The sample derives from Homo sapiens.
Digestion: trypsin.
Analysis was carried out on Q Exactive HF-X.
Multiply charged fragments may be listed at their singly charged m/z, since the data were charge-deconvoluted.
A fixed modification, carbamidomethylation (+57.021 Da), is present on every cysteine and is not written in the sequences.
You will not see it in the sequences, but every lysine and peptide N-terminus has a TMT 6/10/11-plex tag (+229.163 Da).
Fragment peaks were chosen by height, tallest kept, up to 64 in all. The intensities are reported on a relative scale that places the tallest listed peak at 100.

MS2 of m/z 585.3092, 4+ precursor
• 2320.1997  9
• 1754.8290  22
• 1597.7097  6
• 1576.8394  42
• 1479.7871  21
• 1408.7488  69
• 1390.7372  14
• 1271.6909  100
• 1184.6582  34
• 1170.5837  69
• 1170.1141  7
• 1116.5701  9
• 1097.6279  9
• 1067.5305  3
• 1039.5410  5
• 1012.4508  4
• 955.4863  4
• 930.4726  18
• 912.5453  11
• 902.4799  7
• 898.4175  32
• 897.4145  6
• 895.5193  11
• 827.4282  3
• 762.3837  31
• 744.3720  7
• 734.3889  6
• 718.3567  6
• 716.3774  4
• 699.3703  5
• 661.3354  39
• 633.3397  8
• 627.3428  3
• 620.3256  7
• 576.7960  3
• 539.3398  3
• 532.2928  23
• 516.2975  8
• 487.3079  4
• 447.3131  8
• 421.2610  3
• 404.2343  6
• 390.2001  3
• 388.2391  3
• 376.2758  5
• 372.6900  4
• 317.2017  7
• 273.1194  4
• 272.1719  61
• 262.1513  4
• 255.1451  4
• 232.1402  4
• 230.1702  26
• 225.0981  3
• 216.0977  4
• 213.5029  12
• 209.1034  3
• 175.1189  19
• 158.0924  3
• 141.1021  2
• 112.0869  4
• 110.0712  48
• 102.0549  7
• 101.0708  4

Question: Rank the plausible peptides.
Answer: SSQETPAHSSGQPPRDAK
P(correct): 99%

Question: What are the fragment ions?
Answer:
101.07,immonium Q
102.05,immonium E
110.07,immonium H
112.09,immonium R-17
209.10,AH internal
216.10,SQ internal
225.10,HS internal
230.17,cleaved tag
273.12,SGQ internal
317.20,b1
376.28,y1
404.23,b2
447.31,y2
532.29,b3
627.34,y10-18^2+
633.34,a4
661.34,b4
734.39,a5
744.37,b5-18
762.38,b5
895.52,y6-17
902.48,a7
912.55,y6
930.47,b7
1039.54,a8
1067.53,b8
1097.63,y8
1184.66,y9
1271.69,y10
1390.74,y11-18
1408.75,y11
1479.79,y12
1576.84,y13